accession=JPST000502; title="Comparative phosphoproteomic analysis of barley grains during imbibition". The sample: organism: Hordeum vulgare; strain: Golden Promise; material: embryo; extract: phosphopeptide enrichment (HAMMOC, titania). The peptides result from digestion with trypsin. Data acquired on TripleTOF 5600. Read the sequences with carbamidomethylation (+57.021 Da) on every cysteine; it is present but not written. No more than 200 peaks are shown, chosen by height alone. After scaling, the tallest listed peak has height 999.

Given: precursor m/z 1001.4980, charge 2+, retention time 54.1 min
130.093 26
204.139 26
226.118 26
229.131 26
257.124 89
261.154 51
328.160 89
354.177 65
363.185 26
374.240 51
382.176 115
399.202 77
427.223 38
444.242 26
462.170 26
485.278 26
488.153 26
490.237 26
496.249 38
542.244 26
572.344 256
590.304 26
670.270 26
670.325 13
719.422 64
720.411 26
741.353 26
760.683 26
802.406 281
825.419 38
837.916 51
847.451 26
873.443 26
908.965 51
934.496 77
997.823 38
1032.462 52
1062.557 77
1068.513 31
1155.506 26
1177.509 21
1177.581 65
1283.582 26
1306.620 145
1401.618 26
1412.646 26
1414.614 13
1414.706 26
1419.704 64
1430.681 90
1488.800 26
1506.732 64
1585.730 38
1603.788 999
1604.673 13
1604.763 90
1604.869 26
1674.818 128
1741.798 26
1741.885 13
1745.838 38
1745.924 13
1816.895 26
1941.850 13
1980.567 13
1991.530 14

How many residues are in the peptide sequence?
The peptide has 20 residues.

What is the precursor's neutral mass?
The expression (m/z − 1.00728) × 2 evaluates to 2000.981 Da.

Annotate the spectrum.
y3 = 261.15, y4 = 374.24, y6 = 572.34, y7 = 719.42, y8 = 847.45, y9 = 934.50, y10 = 1062.56, y11 = 1177.58, y12 = 1306.62, y13 = 1419.70, y14 = 1506.73, y15 = 1603.79, y15²⁺ = 802.41, y16 = 1674.82, y16²⁺ = 837.92, y17 = 1745.84, y17²⁺ = 873.44, y18 = 1816.90, y18²⁺ = 908.97, b3 = 257.12, b4 = 328.16, b5 = 399.20, b6 = 496.25, b9 = 825.42, b11 = 1068.51, b12 = 1155.51, b13 = 1283.58, b14 = 1430.68, b5-NH3 = 382.18, b14-H2O = 1412.65, a3 = 229.13, internal-PSIED = 542.24

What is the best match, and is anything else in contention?
GQAAAPSIEDQSQFPTLGGK - very strong, 99%

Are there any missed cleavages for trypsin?
Count: 0.

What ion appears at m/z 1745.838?
That's y17 at m/z 1745.838, in other words the last 17 residues (AAPSIEDQSQFPTLGGK), charge 1+.

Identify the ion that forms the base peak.
m/z 1603.788 represents y15, namely the last 15 residues (PSIEDQSQFPTLGGK), charge 1+.

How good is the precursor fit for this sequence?
Error in ppm: +0.6 (calculated m/z 1001.4974).